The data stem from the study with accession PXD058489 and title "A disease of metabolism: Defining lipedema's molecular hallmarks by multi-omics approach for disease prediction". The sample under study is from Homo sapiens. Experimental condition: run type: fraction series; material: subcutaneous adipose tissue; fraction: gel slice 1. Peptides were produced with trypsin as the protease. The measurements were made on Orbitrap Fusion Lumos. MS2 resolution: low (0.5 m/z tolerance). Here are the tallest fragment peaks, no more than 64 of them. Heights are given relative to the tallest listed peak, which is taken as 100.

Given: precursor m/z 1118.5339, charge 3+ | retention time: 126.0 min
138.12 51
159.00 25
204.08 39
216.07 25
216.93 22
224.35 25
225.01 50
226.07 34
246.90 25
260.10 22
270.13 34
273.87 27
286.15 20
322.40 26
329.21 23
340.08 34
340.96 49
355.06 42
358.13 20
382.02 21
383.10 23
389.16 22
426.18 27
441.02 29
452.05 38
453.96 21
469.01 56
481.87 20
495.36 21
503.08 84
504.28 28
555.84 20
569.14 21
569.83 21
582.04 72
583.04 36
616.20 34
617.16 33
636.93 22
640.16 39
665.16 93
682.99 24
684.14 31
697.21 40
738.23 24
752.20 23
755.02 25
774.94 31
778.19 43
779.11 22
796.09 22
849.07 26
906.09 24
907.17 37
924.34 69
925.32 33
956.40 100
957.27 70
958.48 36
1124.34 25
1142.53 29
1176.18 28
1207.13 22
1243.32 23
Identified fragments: 260.10 = y2 +LK, 389.16 = y3 +E, 503.08 = y5 +GG, 616.20 = y6 +L, 956.40 = y9 +PGW, 1142.53 = y11 +GE, 225.01 = b2 +SH, 340.08 = b3 +D, 469.01 = b4 +E, 582.04 = b5 +I, 924.34 = b8 +TIQ, 665.16 = b6-H2O, 441.02 = a4, 159.00 = Imm-W, 504.28 = y5 isotope, 583.04 = b5 isotope, 925.32 = b8 isotope, 957.27 = y9 isotope
Proposed peptide: SHDEITIQPGDIVM[Oxidation]VDESQTGEPGWLGGELK
Posterior probability: 0.90
Theoretical neutral mass: 3352.5769 Da
Explained intensity: 41%
Cleavages seen: 11 of 30